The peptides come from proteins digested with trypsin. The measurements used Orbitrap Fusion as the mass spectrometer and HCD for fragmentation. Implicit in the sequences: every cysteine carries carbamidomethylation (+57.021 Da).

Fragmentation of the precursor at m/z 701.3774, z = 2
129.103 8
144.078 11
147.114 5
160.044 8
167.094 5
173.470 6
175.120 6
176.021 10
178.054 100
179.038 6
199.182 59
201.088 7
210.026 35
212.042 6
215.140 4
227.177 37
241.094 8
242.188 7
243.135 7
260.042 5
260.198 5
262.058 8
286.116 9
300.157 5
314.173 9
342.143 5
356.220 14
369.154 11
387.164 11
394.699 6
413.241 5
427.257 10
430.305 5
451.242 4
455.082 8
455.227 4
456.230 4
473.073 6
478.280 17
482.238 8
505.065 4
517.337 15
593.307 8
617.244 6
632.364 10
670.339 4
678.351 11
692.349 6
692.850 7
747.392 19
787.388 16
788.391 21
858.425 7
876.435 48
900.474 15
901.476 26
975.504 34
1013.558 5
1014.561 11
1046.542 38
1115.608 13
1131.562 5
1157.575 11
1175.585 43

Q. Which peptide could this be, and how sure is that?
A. LLEAVEDDSGLIK
Posterior probability: 99%

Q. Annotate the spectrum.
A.
147.114 → y1 +K
260.198 → y2 +I
430.305 → y4 +GL
517.337 → y5 +S
632.364 → y6 +D
747.392 → y7 +D
876.435 → y8 +E
975.504 → y9 +V
1046.542 → y10 +A
1175.585 → y11 +E
227.177 → b2 +LL
356.220 → b3 +E
427.257 → b4 +A
129.103 → y1-H2O
242.188 → y2-H2O
858.425 → y8-H2O
1157.575 → y11-H2O
199.182 → a2
201.088 → int EA
215.140 → int LE-CO
243.135 → int LE
300.157 → int EAV
314.173 → int LEA
413.241 → int LEAV

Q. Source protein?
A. 30S ribosomal protein S1 (rpsA, Q1PZV8, Kuenenia stuttgartiensis), residues 99 to 111; number of other genes with the same peptide: 1.

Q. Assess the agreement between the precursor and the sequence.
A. Compared with the calculated m/z (701.3772), the error amounts to +0.3 ppm.